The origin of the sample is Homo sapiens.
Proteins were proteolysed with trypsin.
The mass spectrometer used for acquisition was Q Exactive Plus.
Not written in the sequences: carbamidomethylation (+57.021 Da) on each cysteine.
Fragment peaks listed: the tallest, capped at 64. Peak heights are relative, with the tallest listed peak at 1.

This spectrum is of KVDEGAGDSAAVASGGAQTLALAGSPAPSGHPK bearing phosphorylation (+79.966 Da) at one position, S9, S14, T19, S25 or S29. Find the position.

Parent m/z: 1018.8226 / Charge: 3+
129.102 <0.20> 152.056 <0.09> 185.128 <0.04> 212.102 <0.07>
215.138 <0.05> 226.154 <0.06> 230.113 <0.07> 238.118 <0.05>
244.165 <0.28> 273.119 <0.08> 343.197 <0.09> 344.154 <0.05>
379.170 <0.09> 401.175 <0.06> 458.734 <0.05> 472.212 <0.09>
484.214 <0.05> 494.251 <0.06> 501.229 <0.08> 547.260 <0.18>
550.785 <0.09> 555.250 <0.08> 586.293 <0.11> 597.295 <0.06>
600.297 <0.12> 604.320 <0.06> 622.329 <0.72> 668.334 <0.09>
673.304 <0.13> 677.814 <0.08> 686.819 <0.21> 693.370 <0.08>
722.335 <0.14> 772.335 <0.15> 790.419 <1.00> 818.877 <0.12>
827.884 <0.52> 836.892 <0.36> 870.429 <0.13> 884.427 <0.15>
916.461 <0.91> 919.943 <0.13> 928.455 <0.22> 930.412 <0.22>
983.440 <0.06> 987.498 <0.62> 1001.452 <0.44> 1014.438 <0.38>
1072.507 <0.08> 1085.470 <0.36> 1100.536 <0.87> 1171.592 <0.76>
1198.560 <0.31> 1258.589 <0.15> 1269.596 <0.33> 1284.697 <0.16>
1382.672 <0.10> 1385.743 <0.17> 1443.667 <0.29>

Ion evidence (y6 at 622.329 and y8 at 790.419) fits S25, not S29. Ion(s) b19^2 at 836.892, y10 at 1014.438 and y11 at 1085.470: match for S25, no match for T19. The ions b19^2 at 836.892, y10 at 1014.438 and y11 at 1085.470 fit S25 and not S14. The peptide is KVDEGAGDSAAVASGGAQTLALAGS(+79.97)PAPSGHPK; the site is S25.

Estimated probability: 99%
Matched peaks: 244.17 y2 +PK, 622.33 y6, 693.37 y7 +A, 790.42 y8 +P, 1014.44 y10 +GS(+79.97), 1085.47 y11 +A, 1198.56 y12 +L, 1269.60 y13 +A, 1382.67 y14 +L, 870.43 y18^2, 343.20 b3 +KVD, 600.30 b6 +EGA, 930.41 b10, 1001.45 b11 +A, 501.23 b11^2, 1258.59 b14 +VAS, 686.82 b16^2 +GG, 1443.67 b17 +A, 722.34 b17^2, 836.89 b19^2 +QT, 129.10 y1-H2O, 226.15 y2-H2O, 604.32 y6-H2O, 916.46 y10-H3PO4, 458.73 y10-H3PO4^2, 987.50 y11-H3PO4, 494.25 y11-H3PO4^2, 1284.70 y14-H3PO4, 1385.74 y15-H3PO4, 983.44 b11-H2O, 677.81 b16-H2O^2, 827.88 b19-H2O^2, 884.43 b20-H2O^2, 919.94 b21-H2O^2, 185.13 internal LA, 212.10 internal QT-H2O, 215.14 internal TL, 230.11 internal QT, 273.12 internal ASGG, 379.17 internal PSGH, 547.26 internal PAPSGH